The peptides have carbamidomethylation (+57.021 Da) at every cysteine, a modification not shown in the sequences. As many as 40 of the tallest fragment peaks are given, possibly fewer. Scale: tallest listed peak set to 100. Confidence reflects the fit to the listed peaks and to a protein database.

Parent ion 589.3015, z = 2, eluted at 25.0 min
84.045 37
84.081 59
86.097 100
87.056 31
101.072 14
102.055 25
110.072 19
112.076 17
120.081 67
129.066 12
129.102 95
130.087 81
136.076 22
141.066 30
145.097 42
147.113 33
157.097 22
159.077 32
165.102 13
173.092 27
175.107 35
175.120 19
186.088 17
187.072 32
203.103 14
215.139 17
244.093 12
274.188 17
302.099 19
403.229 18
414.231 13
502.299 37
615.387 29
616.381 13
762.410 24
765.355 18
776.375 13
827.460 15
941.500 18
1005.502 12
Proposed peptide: TANEM[Oxidation]IVEVR
Posterior probability: 99%
Calculated mass: 1176.5809 Da; Error: +6.4 ppm; Intensity explained: 39%; Source protein: Putative K(+)-stimulated pyrophosphate-energized sodium pump (hppA, B0M926); Protein positions: 522-531; Precursor neutral mass: 1176.588 Da; Order not fixed by the main ion series: T1-A2, N3-E4
Marked peaks: 86.097 = imm L/I; 145.097 = a2; 84.045 = imm E-H2O; 502.299 = y4; 87.056 = imm N; 615.387 = y5; 173.092 = b2; 102.055 = imm E; 762.410 = y6; 175.120 = y1; 403.229 = y3; 941.500 = y8-CH4SO; 274.188 = y2; 827.460 = y7-CH4SO; 1005.502 = y8

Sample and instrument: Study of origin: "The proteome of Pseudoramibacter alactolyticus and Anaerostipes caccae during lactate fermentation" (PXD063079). Species listed for the study: Anaerostipes caccae and Pseudoramibacter alactolyticus. The protease used was trypsin. The instrument was Q Exactive, and the fragmentation method was HCD.